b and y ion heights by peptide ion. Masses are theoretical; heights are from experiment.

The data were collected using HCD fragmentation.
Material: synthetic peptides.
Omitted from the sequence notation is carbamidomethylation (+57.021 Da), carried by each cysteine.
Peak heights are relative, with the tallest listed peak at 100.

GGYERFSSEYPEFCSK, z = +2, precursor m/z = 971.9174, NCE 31
<147.11, 12> <y1>
<234.14, 38> <y2>
<278.11, 1> <b3>
<394.18, 58> <y3>
<507.22, 1> <b9++>
<530.23, 4> <y8++>
<541.24, 49> <y4>
<563.26, 9> <b5>
<588.75, 3> <b10++>
<637.28, 4> <b11++>
<670.29, 8> <y5>
<701.80, 8> <b12++>
<710.33, 4> <b6>
<767.34, 95> <y6>
<768.84, 8> <y12++>
<775.33, 3> <b13++>
<797.36, 7> <b7>
<855.35, 2> <b14++>
<884.39, 7> <b8>
<930.40, 25> <y7>
<1013.43, 74> <b9>
<1059.45, 4> <y8>
<1146.48, 4> <y9>
<1176.50, 100> <b10>
<1233.51, 6> <y10>
<1273.55, 4> <b11>
<1380.58, 3> <y11>
<1402.59, 39> <b12>
<1549.66, 15> <b13>
<1709.69, 4> <b14>

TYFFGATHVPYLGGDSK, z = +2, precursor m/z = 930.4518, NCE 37
<147.11, 9> <y1>
<234.14, 32> <y2>
<265.12, 58> <b2>
<349.17, 6> <y3>
<406.19, 9> <y4>
<412.19, 12> <b3>
<463.21, 38> <b8++>
<463.21, 38> <y5>
<576.30, 28> <y6>
<616.28, 2> <b5>
<687.31, 1> <b6>
<739.36, 10> <y7>
<788.36, 2> <b7>
<798.40, 1> <y15++>
<836.41, 100> <y8>
<925.42, 7> <b8>
<935.48, 13> <y9>
<1024.49, 5> <b9>
<1072.54, 5> <y10>
<1173.59, 3> <y11>
<1301.65, 4> <y13>
<1448.72, 2> <y14>

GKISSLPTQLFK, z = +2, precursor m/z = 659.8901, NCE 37
<147.11, 11> <y1>
<186.12, 100> <b2>
<294.18, 18> <y2>
<299.21, 34> <b3>
<367.22, 1> <y6++>
<386.24, 5> <b4>
<392.73, 1> <b8++>
<407.27, 11> <y3>
<456.76, 1> <b9++>
<467.27, 1> <y8++>
<473.27, 3> <b5>
<535.32, 6> <y4>
<586.36, 4> <b6>
<631.38, 1> <y11++>
<636.37, 3> <y5>
<733.42, 35> <y6>
<784.46, 1> <b8>
<846.51, 5> <y7>
<912.51, 1> <b9>
<933.54, 6> <y8>
<1020.57, 17> <y9>
<1025.60, 1> <b10>
<1133.66, 6> <y10>

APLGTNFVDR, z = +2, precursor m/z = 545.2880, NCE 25
<169.10, 24> <b2>
<175.12, 7> <y1>
<282.18, 11> <b3>
<290.15, 2> <y2>
<339.20, 6> <b4>
<389.21, 3> <y3>
<440.25, 1> <b5>
<461.24, 7> <y8++>
<509.77, 100> <y9++>
<536.28, 35> <y4>
<554.29, 1> <b6>
<650.33, 8> <y5>
<751.37, 10> <y6>
<808.39, 54> <y7>
<915.46, 5> <b9>
<921.48, 43> <y8>
<1018.53, 1> <y9>